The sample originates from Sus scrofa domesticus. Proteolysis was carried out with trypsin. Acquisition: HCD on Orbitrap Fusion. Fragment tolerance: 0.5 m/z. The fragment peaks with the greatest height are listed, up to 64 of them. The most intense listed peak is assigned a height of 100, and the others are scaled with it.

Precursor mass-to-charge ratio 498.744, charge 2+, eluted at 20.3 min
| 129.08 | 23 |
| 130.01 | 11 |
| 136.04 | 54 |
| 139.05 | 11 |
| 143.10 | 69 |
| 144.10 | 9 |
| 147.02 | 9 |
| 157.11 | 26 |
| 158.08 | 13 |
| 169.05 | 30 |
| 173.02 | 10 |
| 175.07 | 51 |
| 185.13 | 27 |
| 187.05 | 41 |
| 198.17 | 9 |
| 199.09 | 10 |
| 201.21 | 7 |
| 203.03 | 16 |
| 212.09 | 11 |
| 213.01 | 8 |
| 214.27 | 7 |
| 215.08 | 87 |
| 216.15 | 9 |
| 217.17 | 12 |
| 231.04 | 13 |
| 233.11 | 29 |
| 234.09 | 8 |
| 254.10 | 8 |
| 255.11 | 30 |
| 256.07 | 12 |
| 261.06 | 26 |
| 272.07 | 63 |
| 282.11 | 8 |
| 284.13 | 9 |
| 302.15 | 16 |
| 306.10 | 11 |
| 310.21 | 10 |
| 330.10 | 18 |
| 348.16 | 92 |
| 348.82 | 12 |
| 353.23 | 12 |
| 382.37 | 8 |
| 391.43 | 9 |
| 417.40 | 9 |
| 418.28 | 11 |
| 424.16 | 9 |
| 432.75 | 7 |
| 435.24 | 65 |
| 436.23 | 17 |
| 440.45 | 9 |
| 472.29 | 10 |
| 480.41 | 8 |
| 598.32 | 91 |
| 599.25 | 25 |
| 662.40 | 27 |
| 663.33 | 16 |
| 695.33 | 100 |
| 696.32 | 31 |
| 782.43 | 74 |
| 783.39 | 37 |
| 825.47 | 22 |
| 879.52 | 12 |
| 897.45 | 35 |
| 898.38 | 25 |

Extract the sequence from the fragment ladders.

Precursor m/z = 498.744, charge = 2+, neutral mass = 995.473 Da.

y ions read from the C-terminal end; the starting point is water plus a proton (19.018):
y1 175.07: +156.05 = R
y2 272.07: +97.00 = P
y3 435.24: +163.17 = Y
y4 598.32: +163.08 = Y
y5 695.33: +97.01 = P
y6 782.43: +87.10 = S
y7 897.45: +115.02 = D
MH+ exceeds the last y ion by 99.03, corresponding to V

b ions: N-terminus first, starting mass one proton (1.007):
b2 215.08: +214.07 = possibly D + V, or L/I + T (order not shown)
b3 302.15: +87.07 = S

The sequence assigned to this spectrum is VDSPYYPR, and its computed mass is 995.471 Da.

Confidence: 0.99
Peak annotations: 136.04 = Imm-Y, 157.11 = y1-H2O+, 175.07 = y1+, 187.05 = a2+, 215.08 = b2+, 254.10 = y2-H2O+, 255.11 = y2-NH3+, 272.07 = y2+, 284.13 = b3-H2O+, 302.15 = b3+, 348.16 = y5++, 435.24 = y3+, 436.23 = y3+ isotope, 598.32 = y4+, 599.25 = y4+ isotope, 695.33 = y5+, 696.32 = y5+ isotope, 782.43 = y6+, 783.39 = y6+ isotope, 897.45 = y7+, 898.38 = y7+ isotope